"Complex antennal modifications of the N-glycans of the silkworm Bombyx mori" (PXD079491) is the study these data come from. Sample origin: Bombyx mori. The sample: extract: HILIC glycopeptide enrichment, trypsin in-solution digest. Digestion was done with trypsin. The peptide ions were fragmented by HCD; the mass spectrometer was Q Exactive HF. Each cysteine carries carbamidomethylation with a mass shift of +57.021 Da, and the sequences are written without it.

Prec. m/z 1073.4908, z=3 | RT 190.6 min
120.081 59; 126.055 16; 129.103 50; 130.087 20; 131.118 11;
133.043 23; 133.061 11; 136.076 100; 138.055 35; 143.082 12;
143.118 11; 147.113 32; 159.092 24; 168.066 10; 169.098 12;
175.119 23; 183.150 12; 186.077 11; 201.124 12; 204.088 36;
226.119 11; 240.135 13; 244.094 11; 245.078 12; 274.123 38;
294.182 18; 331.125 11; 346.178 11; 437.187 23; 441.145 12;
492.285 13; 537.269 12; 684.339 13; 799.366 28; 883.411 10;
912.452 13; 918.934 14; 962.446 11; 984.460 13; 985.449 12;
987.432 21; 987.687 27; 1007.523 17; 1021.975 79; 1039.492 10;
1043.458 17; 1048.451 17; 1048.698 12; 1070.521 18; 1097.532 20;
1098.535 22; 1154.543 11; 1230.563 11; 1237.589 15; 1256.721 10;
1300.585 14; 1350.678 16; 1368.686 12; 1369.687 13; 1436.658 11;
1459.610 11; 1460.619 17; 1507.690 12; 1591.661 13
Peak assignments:
y1	147.113
y2	294.182
y4	537.269
y5	684.339
y6	799.366
y7	912.452
y9	1070.521
y11	1300.585
y12	1460.619
y13	1591.661
b2	143.082
b10	1097.532
b11	1154.543
b13	1368.686
y1-18	129.103
y1-17	130.087
b12-18	1237.589
b13-18	1350.678
imm F	120.081
imm C(cam)	133.043
b10 M+1	1098.535
b13 M+1	1369.687
Ranking:
1) AAEFDALHEIGTICVMCN(deam)DSAIDFNEFK, 90%
PTMs: deamidation on N18 | Error: +14.4 ppm | Protein's organism: Bombyx mori | Residues the ladder does not order: E3-I10, T12-I13, C14-V15, N18-D19, S20-A21, N25-E26